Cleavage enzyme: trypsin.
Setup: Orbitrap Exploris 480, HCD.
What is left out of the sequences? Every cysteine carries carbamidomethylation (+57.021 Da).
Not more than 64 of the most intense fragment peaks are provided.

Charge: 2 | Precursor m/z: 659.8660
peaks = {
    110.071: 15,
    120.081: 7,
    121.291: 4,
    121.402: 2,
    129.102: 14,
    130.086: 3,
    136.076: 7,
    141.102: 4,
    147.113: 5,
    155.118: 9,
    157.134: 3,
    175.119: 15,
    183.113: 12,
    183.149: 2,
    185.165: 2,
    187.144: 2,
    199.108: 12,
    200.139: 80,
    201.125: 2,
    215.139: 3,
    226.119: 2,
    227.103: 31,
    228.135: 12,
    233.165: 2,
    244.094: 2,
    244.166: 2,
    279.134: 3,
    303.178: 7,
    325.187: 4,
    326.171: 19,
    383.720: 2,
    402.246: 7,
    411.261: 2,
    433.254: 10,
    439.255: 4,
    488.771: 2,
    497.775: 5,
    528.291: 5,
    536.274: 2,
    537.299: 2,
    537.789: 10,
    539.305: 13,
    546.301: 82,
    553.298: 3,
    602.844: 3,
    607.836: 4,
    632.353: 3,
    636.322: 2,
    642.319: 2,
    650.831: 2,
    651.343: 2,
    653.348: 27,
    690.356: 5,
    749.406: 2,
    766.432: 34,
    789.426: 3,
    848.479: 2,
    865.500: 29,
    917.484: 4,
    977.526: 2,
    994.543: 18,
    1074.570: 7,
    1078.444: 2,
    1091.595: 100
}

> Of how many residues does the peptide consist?
Residues: 11.

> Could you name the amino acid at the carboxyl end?
The residue is arginine (R).

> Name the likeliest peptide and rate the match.
* NLPEVLNHVQR (secure, 99%)

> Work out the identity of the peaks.
imm(H) (110.071); y1 (175.119); internal PE-28 (199.108); a2 (200.139); internal PE (227.103); b2 (228.135); y2 (303.178); b3 (325.187); internal PEV (326.171); y6^2 (383.720); y3 (402.246); y7^2 (433.254); internal LPEV (439.255); y8-18^2 (488.771); y8^2 (497.775); b5-17 (536.274); y9-18^2 (537.299); y9-17^2 (537.789); y4 (539.305); y9^2 (546.301); b5 (553.298); y10^2 (602.844); y5-17 (636.322); y5 (653.348); internal PEVLNH (690.356); y6-17 (749.406); y6 (766.432); y7-17 (848.479); y7 (865.500); b8 (917.484); y8-17 (977.526); y8 (994.543); y9-17 (1074.570); y9 (1091.595)

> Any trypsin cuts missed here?
No missed sites.

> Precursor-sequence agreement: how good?
m/z calculated: 659.8649. Resulting error: +1.6 ppm.

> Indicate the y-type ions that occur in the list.
y1, y2, y3, y4, y5, y6, y7, y8, y9 and y10.